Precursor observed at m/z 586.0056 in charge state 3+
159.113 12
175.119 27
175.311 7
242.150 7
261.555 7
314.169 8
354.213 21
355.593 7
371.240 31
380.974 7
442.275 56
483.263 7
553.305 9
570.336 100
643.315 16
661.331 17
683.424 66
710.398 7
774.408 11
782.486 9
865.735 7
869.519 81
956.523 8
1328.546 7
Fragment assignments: y1 175.119, y3 371.240, y4 442.275, y5 570.336, y6 683.424, y7 782.486, y8 869.519, b3 314.169, b6 661.331, b7 774.408, y3-NH3 354.213, y5-NH3 553.305, b6-H2O 643.315, b9-H2O 956.523, int(LQ) 242.150
Top candidate: E[Methyl]GLLSM[Oxidation]LLSVLQAPVR
Confidence: 85%
Alternative assignments: -
Precursor mass error: -0.8 ppm
From protein: Large ribosomal subunit protein uL10 (rplJ, P42923)
Location: 133-148
Species: Bacillus subtilis
Neutral mass: 1754.995 Da

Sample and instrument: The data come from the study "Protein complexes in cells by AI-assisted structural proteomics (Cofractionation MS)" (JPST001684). Organism(s): Bacillus subtilis subsp. subtilis str. 168. Recorded for this sample: strain: 168. The digest was prepared with trypsin. The experiment used Q Exactive as its mass spectrometer.